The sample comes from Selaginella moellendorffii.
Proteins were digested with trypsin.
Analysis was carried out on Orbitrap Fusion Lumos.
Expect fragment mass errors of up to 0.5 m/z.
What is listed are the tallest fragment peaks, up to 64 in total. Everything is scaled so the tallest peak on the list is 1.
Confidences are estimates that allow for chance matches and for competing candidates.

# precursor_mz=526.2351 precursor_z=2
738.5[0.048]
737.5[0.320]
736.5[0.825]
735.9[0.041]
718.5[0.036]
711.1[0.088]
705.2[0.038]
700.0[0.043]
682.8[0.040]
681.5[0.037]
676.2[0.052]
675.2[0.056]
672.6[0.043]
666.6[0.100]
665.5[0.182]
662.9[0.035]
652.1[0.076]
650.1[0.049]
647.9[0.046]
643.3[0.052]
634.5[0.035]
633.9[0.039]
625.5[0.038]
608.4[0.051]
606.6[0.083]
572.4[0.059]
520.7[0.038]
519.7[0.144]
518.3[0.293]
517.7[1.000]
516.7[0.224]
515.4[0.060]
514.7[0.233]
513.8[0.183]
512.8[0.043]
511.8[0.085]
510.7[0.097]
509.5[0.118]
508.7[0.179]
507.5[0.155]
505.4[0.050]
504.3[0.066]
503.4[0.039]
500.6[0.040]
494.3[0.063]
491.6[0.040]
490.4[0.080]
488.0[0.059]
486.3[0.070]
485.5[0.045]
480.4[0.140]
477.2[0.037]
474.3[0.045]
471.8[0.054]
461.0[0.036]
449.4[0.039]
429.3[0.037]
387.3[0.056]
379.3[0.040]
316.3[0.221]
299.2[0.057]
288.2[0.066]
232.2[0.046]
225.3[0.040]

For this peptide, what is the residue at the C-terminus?
R (arginine).

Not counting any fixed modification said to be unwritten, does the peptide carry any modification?
Yes, the peptide has oxidation on M7.

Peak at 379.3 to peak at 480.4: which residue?
gap=101.1; residue=threonine (T); residue mass=101.0

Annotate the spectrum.
y2 +GR	232.2
y3 +M[+15.9949]	379.3
y4 +T	480.4
y5 +Q	608.4
y6 +G	665.5
y7 +A	736.5
b2 +WE	316.3
b3 +A	387.3
b5 +GQ	572.4
y7-H2O	718.5
a2	288.2
parent-H2O++	517.7
y6 M+1	666.6
y7 M+1	737.5

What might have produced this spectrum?
WEAGQTM[+15.9949]GR [0.99]

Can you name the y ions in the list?
y2, y3, y4, y5, y6 and y7.

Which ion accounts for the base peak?
mz=517.7; ion=parent-H2O++; description=the whole peptide after loss of water